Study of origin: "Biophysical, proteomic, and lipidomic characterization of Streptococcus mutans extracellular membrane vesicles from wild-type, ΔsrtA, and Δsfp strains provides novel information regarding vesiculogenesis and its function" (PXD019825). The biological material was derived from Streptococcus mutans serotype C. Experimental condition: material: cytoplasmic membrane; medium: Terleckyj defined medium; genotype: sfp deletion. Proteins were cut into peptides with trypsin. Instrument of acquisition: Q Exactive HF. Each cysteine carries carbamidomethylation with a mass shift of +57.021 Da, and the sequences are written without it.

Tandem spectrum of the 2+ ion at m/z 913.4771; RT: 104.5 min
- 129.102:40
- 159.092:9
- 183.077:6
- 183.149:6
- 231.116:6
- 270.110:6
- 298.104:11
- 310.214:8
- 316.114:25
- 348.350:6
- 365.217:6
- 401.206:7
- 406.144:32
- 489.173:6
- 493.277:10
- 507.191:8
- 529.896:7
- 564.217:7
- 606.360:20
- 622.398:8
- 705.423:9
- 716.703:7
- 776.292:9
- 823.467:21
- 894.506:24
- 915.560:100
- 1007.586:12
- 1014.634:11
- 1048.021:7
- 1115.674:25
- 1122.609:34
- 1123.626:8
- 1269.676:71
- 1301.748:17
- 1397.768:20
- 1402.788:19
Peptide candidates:
#1 EFM(ox)TGETVPIVLQAFK (0.99)
Mods: oxidation on M3
Elemental formula: C84H132N18O25S
Precursor error: +3.5 ppm
Backbone bonds with an ion: 9 of 15
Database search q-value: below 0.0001
Protein: Glutamate--tRNA ligase (gltX, A0AAX1K1D0)
Location: 395-410
Organism: Streptococcus mutans
Measured neutral mass: 1824.940 Da
Residues whose order the peaks leave open: E1-M3, G5-E6, P9-I10, A14-K16
Peak labels: {"129.10": "y1-H2O", "310.21": "internal-VPI", "365.22": "y3", "406.14": "b3-H2O", "493.28": "y4", "507.19": "b4-H2O", "564.22": "b5-H2O", "606.36": "y5", "705.42": "y6", "915.56": "y8", "1014.63": "y9", "1115.67": "y10", "1301.75": "y12", "1402.79": "y13"}
Likely co-fragmented peptide: EADIKFDLAFTSVLTR, 2+, precursor 913.49. Ions: b3 316.11, y7 823.47, y8 894.51, y9 1007.59, y10 1122.61, y11 1269.68, y12 1397.77